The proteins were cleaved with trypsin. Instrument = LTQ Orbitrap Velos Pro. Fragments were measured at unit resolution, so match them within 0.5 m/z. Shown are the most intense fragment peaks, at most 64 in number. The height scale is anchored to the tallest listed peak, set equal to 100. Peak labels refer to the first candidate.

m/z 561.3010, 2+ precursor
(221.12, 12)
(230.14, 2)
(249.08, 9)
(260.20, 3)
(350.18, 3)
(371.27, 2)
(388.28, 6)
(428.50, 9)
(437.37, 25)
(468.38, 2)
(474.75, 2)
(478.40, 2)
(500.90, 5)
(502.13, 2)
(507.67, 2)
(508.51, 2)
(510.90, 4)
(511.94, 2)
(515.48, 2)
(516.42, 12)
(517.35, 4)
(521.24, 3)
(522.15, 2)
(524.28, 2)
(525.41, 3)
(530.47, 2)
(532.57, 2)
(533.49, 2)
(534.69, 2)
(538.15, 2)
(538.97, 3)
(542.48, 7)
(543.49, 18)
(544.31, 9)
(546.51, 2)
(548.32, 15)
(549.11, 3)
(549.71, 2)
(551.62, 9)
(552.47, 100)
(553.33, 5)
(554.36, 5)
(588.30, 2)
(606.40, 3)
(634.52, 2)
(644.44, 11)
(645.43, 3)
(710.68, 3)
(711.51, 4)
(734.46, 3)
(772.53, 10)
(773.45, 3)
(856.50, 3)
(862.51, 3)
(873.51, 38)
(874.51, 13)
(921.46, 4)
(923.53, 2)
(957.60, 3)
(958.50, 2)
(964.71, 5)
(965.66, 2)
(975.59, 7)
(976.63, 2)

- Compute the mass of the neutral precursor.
  The neutral mass is 1120.587 Da, from (m/z − 1.00728) × 2.

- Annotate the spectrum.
  y2+ 260.20
y3+ 388.28
y4+ 516.42
y5+ 644.44
y6+ 772.53
y7+ 873.51
y7++ 437.37
b2+ 249.08
b3+ 350.18
b4+ 478.40
b5+ 606.40
b6+ 734.46
b7+ 862.51
b8+ 975.59
y3-NH3+ 371.27
y7-NH3+ 856.50
y7-H2O++ 428.50
b5-H2O+ 588.30
b8-H2O+ 957.60
a2+ 221.12
prec-H2O++ 552.47
y4+ isotope 517.35
y5+ isotope 645.43
y6+ isotope 773.45
y7+ isotope 874.51
b8+ isotope 976.63

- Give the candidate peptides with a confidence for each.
  TFTQQQQLK
Match confidence: 0.99